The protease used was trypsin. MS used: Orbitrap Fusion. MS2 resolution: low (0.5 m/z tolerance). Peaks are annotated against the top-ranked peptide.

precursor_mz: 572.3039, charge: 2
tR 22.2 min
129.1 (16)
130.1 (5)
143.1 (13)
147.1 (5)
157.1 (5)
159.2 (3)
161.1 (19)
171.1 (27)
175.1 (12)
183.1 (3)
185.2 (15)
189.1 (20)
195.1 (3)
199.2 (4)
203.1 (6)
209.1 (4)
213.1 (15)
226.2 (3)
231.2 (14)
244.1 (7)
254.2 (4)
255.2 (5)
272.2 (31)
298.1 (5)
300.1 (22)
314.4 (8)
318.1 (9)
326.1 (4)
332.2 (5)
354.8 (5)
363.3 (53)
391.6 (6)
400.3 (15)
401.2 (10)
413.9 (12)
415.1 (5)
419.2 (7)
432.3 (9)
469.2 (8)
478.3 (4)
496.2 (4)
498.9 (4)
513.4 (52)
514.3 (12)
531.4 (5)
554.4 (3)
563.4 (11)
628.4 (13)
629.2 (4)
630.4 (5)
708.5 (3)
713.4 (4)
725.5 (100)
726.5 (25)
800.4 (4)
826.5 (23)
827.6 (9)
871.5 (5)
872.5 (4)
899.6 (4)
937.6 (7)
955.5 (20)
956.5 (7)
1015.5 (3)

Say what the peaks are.
725.5 → y6
363.3 → y6²⁺
513.4 → y4
272.2 → y2
171.1 → b2-H2O
726.5 → y6 M+1
826.5 → y7
300.1 → b3-H2O
955.5 → y8
189.1 → b2
161.1 → a2
400.3 → y3
628.4 → y5
175.1 → y1
514.3 → y4 M+1
413.9 → y7²⁺
563.4 → p-H2O²⁺
827.6 → y7 M+1
318.1 → b3
937.6 → y8-H2O
956.5 → y8 M+1
419.2 → b4
157.1 → y1-H2O
255.2 → y2-NH3
254.2 → y2-H2O
478.3 → y8²⁺
872.5 → b8

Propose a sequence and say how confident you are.
#1 STETPDIKPR: 0.99

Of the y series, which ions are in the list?
y1, y2, y3, y4, y5, y6, y7 and y8.